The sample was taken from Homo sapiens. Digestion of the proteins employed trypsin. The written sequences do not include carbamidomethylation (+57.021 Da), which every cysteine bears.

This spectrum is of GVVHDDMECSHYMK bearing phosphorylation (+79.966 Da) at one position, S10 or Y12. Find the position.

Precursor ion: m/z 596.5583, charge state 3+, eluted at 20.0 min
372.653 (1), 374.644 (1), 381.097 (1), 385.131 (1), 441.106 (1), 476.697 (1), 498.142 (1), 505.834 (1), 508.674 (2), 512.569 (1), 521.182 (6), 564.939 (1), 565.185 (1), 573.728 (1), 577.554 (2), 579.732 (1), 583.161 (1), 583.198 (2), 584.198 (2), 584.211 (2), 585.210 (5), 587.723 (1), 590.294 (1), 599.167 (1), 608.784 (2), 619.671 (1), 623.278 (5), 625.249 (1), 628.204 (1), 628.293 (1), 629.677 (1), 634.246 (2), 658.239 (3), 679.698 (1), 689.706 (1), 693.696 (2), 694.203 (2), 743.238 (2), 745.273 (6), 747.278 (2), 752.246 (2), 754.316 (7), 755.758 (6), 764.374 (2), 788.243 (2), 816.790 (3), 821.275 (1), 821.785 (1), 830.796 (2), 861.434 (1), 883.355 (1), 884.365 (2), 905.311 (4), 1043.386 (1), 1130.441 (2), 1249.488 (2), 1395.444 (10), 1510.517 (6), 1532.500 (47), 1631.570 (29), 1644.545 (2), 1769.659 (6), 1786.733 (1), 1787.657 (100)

The evidence from y3 at 521.182, b11++ at 634.246 and y4 at 658.239 fits Y12 and not S10. The site of modification is Y12; the peptide is GVVHDDMECSHY[Phospho]MK.

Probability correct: 0.99
Peak annotations:
- 381.10: internal-HY[Phospho]
- 385.13: internal-CSH
- 508.67: y7-H2O++
- 521.18: y3
- 577.55: y13+++
- 583.20: y8++
- 599.17: internal-SHY[Phospho]M
- 623.28: b6
- 625.25: b11-H2O++
- 634.25: b11++
- 658.24: y4
- 689.71: y10-NH3++
- 745.27: y5
- 754.32: b7
- 755.76: b12++
- 821.28: b13++
- 883.36: b8
- 905.31: y6
- 1043.39: b9
- 1130.44: b10
- 1249.49: b11-H2O
- 1395.44: y10
- 1510.52: b12
- 1532.50: y11
- 1631.57: y12
- 1787.66: parent